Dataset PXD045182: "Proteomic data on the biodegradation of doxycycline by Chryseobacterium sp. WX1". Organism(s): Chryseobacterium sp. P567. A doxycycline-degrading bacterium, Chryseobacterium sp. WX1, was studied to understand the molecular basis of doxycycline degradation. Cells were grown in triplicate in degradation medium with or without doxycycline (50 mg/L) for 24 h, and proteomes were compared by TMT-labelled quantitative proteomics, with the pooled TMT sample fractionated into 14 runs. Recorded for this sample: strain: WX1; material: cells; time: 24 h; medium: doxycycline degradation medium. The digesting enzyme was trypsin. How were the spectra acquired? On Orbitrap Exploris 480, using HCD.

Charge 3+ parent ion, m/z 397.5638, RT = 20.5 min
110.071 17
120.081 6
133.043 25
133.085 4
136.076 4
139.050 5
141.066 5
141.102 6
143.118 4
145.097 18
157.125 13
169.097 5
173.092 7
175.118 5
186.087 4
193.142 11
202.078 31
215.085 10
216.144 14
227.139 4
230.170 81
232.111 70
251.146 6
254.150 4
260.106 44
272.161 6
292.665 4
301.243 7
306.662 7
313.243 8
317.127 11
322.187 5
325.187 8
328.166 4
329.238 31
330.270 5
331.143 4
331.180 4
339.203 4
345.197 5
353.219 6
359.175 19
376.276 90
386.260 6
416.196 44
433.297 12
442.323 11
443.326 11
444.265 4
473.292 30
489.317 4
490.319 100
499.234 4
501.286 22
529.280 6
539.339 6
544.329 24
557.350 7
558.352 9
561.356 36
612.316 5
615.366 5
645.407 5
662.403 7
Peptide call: C[Carbamidomethyl]VVGITANK[TMT6plex]
Reliability: very high, 99%
Could also be: none
Modified residues: carbamidomethylation on C1 and a TMT 6/10/11-plex tag on K9
Chemical formula: C48[13C]4H92N13[15N]O15S
Calculated monoisotopic mass: 1189.6692 Da
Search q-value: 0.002
Protein match: Aspartate ammonia-lyase (aspA, A0A411DQZ0)
Protein positions: 388-396
Neutral mass: 1189.670 Da
Residues the ladder does not order: C1-V2
Fragment annotation: 376.276: y(1); 490.319: y(2); 561.356: y(3); 662.403: y(4); 260.106: b(2); 359.175: b(3); 416.196: b(4); 529.280: b(5); 473.292: y(2)-NH3; 544.329: y(3)-NH3; 612.316: b(6)-H2O; 133.043: a(1); 232.111: a(2); 331.180: a(3); 501.286: a(5); 145.097: int(TA-CO); 173.092: int(TA); 186.087: int(AN); 254.150: int(GIT-H2O); 272.161: int(GIT); 230.170: whole tag